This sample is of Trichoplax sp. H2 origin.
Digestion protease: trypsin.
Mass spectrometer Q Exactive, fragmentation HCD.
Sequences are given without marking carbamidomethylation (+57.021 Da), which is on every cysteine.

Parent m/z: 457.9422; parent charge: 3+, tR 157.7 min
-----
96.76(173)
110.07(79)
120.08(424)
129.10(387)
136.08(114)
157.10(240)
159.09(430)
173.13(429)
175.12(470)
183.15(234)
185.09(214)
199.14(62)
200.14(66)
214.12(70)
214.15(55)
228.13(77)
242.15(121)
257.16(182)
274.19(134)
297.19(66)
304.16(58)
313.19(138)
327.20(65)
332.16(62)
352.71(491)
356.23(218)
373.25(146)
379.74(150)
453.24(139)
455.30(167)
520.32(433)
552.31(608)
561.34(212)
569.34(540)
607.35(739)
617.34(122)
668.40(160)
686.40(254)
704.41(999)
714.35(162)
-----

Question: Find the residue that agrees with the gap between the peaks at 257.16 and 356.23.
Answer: Between the peaks lies a gap of 99.07, matching valine (V), for which the residue mass is 99.07.

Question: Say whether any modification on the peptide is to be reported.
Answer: Negative.

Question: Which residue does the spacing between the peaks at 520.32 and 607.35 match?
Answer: The spacing of 87.03 matches serine (S), whose residue mass is 87.03.

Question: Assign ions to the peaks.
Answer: 175.12 = y1 +R, 274.19 = y2 +V, 373.25 = y3 +V, 520.32 = y4 +F, 607.35 = y5 +S, 704.41 = y6 +P, 352.71 = y6^2, 257.16 = b2 +KQ, 356.23 = b3 +V, 455.30 = b4 +V, 569.34 = b5 +N, 668.40 = b6 +V, 686.40 = y6-18, 120.08 = b2-18^2, 552.31 = b5-17, 157.10 = PS-28 internal, 185.09 = PS internal, 199.14 = VV internal, 200.14 = QV-28 internal, 214.12 = VN internal, 228.13 = QV internal, 313.19 = VVN internal, 327.20 = QVV internal, 332.16 = PSF internal

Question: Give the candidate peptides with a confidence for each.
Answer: {"KQVVNVPSFVVR": "99%"}

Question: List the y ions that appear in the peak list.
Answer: y1, y2, y3, y4, y5 and y6.

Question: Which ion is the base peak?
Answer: You are looking at y6 at m/z 704.41, which corresponds to the last 6 residues (PSFVVR), charge 1+.

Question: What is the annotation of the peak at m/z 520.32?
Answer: That peak, m/z 520.32, is y4: the last 4 residues (FVVR), charge 1+.

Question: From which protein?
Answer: Small ribosomal subunit protein uS4 (TRIADDRAFT_35517, B3RPS2, Trichoplax adhaerens), residues 136 to 147.